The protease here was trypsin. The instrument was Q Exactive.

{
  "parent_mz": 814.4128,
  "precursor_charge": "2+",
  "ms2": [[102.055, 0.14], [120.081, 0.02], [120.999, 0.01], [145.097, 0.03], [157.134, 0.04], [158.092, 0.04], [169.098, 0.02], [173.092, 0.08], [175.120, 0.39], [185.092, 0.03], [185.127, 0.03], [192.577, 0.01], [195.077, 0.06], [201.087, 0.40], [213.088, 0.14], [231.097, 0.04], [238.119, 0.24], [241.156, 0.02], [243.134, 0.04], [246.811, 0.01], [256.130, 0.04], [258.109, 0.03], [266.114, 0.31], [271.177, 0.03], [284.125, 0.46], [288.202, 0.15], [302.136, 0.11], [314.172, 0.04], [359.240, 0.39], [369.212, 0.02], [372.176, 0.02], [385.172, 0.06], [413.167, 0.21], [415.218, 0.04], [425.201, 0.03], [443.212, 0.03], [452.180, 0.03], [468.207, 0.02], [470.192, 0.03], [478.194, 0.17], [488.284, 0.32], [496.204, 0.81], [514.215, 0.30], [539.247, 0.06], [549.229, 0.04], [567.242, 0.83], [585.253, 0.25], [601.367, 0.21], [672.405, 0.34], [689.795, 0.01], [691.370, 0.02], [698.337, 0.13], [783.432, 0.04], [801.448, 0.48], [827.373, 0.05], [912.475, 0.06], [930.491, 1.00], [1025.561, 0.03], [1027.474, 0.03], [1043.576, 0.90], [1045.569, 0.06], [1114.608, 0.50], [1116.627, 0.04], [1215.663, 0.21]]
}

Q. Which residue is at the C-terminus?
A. Arginine, symbol R.

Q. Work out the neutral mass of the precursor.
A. The calculation (m/z − 1.00728) × 2 returns 1626.811 Da.

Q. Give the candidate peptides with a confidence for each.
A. (pyro)-QTAETALEEALEALR [near certain]

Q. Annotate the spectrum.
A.
ion	m/z
immonium E	102.055
int. TA-CO	145.097
int. AL-CO	157.134
y1-NH3	158.092
int. TA	173.092
y1	175.120
a2	185.092
int. AL	185.127
b2-H2O	195.077
int. AE	201.087
b2	213.088
int. ET	231.097
int. LE	243.134
a3	256.130
b3-H2O	266.114
y2-NH3	271.177
b3	284.125
y2	288.202
int. TAE	302.136
int. ALE	314.172
y3	359.240
int. LEE	372.176
a4	385.172
b4	413.167
int. ETAL	415.218
int. ALEE	443.212
y4	488.284
b5-H2O	496.204
b5	514.215
b6-H2O	567.242
b6	585.253
y5	601.367
y6	672.405
b7	698.337
y7-H2O	783.432
y7	801.448
b8	827.373
y8-H2O	912.475
y8	930.491
y9-H2O	1025.561
y9	1043.576
y10	1114.608
y11	1215.663

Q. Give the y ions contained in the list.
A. y1, y2, y3, y4, y5, y6, y7, y8, y9, y10 and y11.